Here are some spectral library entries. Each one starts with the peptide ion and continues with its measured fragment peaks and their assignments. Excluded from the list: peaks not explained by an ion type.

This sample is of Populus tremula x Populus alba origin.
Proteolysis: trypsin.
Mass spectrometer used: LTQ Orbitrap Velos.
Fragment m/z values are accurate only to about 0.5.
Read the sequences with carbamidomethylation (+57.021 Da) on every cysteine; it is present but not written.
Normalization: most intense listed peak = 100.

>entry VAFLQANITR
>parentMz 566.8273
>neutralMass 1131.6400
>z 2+
(171.2 5) b2
(175.1 4) y1
(276.2 20) y2
(318.1 28) b3
(389.2 19) y3
(403.3 24) a4
(431.2 24) b4
(482.0 100) y8 2+
(574.4 70) y5
(575.4 26) y5 M+1
(630.4 7) b6
(685.4 8) y6-NH3
(702.4 92) y6
(703.5 36) y6 M+1
(815.5 35) y7
(816.6 17) y7 M+1
(840.6 6) b8-NH3
(857.6 9) b8
(962.6 23) y8
Match probability: 0.99

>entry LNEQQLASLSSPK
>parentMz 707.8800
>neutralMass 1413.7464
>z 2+
(331.3 20) y3
(339.3 12) b3-H2O
(418.3 10) y4
(485.4 16) b4
(618.4 100) y6
(780.5 15) b7-NH3
(802.6 50) y8
(803.6 10) y8 M+1
(930.7 35) y9
(931.8 12) y9 M+1
(980.6 9) b9-NH3
(997.6 11) b9
(1058.8 29) y10
(1059.8 8) y10 M+1
(1171.7 8) b11
(1187.8 19) y11
(1188.9 7) y11 M+1
Match probability: 0.99

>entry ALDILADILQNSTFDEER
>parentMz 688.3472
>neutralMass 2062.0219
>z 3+
(300.1 31) b3
(304.1 14) y2
(413.3 65) b4
(433.2 51) y3
(526.2 66) b5
(527.3 23) b5 M+1
(548.3 42) y4
(597.3 78) b6
(598.3 27) b6 M+1
(620.2 30) y10 2+
(676.6 100) y11 2+
(734.1 33) y12 2+
(769.6 42) y13 2+
(796.4 53) y6
(797.4 23) y6 M+1
(825.5 85) b8
(826.5 31) b8 M+1
(882.8 24) y15 2+
(938.5 37) b9
(939.7 18) b9 M+1
(997.5 17) y8
(1066.8 15) b10
(1125.5 14) y9
Match probability: 0.99

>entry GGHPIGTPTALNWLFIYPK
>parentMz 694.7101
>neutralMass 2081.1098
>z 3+
(244.2 12) y2
(407.2 55) y3
(408.3 6) y3 M+1
(436.5 8) b10-H2O 2+
(493.0 7) b11-H2O 2+
(520.4 10) y4
(559.0 11) b12 2+
(652.1 31) b13 2+
(667.6 41) y5
(780.6 25) y6
(781.9 28) b15 2+
(829.8 66) b16-H2O 2+
(838.8 100) b16 2+
(920.0 21) b17 2+
(966.8 16) y7
(967.8 7) y7 M+1
(1002.7 6) b11
(1080.8 9) y8
(1081.8 5) y8 M+1
(1116.7 5) b12
Match probability: 0.99

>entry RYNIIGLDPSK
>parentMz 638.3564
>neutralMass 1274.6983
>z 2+
(216.2 2) y2-H2O
(234.2 4) y2
(331.2 36) y3
(446.3 2) y4
(547.4 2) b4
(616.5 8) y6
(629.5 14) p-H2O 2+
(660.5 8) b5
(700.4 3) b6-NH3
(717.5 1) b6
(729.6 2) y7
(830.6 7) b7
(928.5 4) b8-NH3
(929.6 2) b8-NH3 M+1
(945.6 100) b8
(946.7 43) b8 M+1
(1129.7 6) b10
(1130.7 2) b10 M+1
Match probability: 0.99